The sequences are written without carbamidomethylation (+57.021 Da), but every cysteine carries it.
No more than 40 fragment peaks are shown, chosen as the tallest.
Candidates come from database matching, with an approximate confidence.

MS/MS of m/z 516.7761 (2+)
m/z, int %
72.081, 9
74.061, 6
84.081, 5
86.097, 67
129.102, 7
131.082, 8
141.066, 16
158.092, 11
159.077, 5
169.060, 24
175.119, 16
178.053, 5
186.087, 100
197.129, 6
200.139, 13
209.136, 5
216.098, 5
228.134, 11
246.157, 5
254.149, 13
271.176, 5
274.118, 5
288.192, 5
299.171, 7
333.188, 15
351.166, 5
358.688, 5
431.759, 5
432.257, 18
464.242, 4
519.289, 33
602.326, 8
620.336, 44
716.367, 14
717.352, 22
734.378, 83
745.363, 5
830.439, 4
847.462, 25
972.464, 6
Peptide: ANINTSVSAR
Chance of being right: 0.99
Alternative assignments: none in contention
Precursor mass error: +1.6 ppm; Share of listed intensity explained: 88%; Bonds covered: 8 of 9; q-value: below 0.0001; Protein: Aminotransferase class V/cysteine desulfurase (RAM_10930, A0A9R0U7I1); Position in protein: 341-350; Observed mass: 1031.538 Da; Residues the ladder does not order: A1-N2
Ion assignments:
mz,ion
175.119,y1
246.157,y2
333.188,y3
432.257,y4
519.289,y5
620.336,y6
734.378,y7
847.462,y8
186.087,b2
299.171,b3
602.326,y6-H2O
716.367,y7-H2O
717.352,y7-NH3
358.688,y7-H2O 2+
830.439,y8-NH3
169.060,b2-NH3
158.092,a2
271.176,a3
131.082,SA-CO internal
141.066,SA-H2O internal
159.077,SA internal
200.139,NI-CO internal
216.098,NT internal
228.134,NI internal
72.081,immonium V
74.061,immonium T
86.097,immonium L/I

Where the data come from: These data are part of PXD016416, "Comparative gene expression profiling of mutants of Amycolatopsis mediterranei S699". This one is from Amycolatopsis mediterranei S699. Sample details: material: cells. Digestion was done with trypsin. MS/MS acquired on Q Exactive.